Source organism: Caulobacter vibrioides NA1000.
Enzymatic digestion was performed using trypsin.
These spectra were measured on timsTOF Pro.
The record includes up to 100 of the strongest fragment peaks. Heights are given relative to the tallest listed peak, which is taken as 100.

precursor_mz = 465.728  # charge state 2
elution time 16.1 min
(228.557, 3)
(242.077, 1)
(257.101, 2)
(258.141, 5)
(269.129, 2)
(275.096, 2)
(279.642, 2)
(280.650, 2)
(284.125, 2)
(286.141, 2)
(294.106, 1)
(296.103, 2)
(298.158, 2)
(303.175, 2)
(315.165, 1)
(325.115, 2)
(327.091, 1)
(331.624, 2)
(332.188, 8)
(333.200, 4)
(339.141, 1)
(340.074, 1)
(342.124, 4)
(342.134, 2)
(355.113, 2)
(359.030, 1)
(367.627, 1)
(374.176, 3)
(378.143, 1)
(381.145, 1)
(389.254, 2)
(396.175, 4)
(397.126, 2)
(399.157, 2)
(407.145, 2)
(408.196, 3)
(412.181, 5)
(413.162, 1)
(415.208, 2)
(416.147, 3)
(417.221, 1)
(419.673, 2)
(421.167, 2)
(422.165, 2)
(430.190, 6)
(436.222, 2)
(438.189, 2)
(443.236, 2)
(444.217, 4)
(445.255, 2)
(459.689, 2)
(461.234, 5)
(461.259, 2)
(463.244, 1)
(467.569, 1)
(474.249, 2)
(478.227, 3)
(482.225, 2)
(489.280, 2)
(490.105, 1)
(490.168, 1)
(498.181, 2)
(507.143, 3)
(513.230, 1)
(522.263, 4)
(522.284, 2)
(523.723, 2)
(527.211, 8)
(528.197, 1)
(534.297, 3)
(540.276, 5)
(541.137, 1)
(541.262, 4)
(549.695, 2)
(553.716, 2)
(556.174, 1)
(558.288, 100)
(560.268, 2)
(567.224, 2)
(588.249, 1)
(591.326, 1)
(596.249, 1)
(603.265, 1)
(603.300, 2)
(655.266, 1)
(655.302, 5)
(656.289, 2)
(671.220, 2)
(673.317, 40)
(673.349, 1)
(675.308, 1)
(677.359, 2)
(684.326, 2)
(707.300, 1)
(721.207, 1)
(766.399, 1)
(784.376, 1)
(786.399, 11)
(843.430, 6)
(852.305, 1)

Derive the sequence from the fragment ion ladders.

The precursor at m/z 465.728, charge 2+, has a neutral mass of 929.441 Da.

The y ladder begins at 19.018 (water plus a proton) and is read from the C-terminus:
y? 332.188: +313.170 = unidentified residues
y? 461.234: +129.046 = E
y? 558.288: +97.054 = P
y? 673.317: +115.029 = D
y? 786.399: +113.082 = L/I
y? 843.430: +57.031 = G
End of the y ladder to MH+: 87.02 = S

The b series is read from the N-terminus and starts from a proton (1.007):
b? 258.141: +257.134 = tentatively A + W, or E + K, or R + T, order unknown
b? 656.289: +398.148 = unidentified residues
Between the last b ion and the whole peptide (MH+ - H2O): 256.15 = tentatively K + Q, order unknown

Given the precursor mass, the b ion at 656.289 and the y ion at 332.188 break bonds that are 57.02 apart: G

Partial sequence: SGLDPEG(256.15 Da). L stands for leucine or isoleucine, which have the same mass.

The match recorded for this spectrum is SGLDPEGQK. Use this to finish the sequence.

QK weighs 256.154, for the gap of 256.15.
Whole peptide: calculated 929.445 Da, measured 929.441.

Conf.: near certain, 99%
Fragment ions:
- y5, 558.288
- y6, 673.317
- y7, 786.399
- y3, 332.188
- y8, 843.430
- y6-18, 655.302
- y4, 461.234
- y5-18, 540.276
- b3, 258.141
- int(PEGQ), 412.181
- y4-17, 444.217
- y5-17, 541.262
- y5^2+, 279.642
- int(GLD), 286.141
- b7, 656.289
- int(PEG), 284.125
- y3-17, 315.165